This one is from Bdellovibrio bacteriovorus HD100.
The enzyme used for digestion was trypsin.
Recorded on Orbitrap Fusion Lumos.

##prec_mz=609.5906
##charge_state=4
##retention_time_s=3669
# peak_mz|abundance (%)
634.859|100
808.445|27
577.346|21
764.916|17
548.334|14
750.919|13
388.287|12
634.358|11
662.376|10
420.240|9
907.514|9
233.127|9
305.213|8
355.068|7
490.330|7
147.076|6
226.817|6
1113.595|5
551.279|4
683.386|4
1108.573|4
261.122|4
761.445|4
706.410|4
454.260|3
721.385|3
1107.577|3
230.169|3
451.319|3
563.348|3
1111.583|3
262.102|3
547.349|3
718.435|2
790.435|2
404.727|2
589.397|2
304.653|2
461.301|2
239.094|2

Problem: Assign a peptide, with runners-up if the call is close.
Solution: [TMTpro]-DMGLK[TMTpro]DPYVGK[TMTpro]GDQ [0.99]

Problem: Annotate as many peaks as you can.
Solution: {"147.076": "y1", "233.127": "int(PY-CO)", "261.122": "int(PY)", "262.102": "y2", "305.213": "tag ion", "404.727": "y5++", "420.240": "b1", "454.260": "y6++", "490.330": "int(GK[TMTpro])", "547.349": "int(GK[TMTpro]G)", "548.334": "int(K[TMTpro]D)", "551.279": "b2", "577.346": "b5++", "589.397": "int(VGK[TMTpro])", "634.859": "b6++", "662.376": "int(GK[TMTpro]GD)", "683.386": "b7++", "706.410": "b11+++", "718.435": "int(GLK[TMTpro]D)", "721.385": "b4", "764.916": "b8++", "790.435": "y5-H2O", "808.445": "y5", "907.514": "y6"}

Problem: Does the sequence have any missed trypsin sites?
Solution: Uncut after K5 and K11; total 2.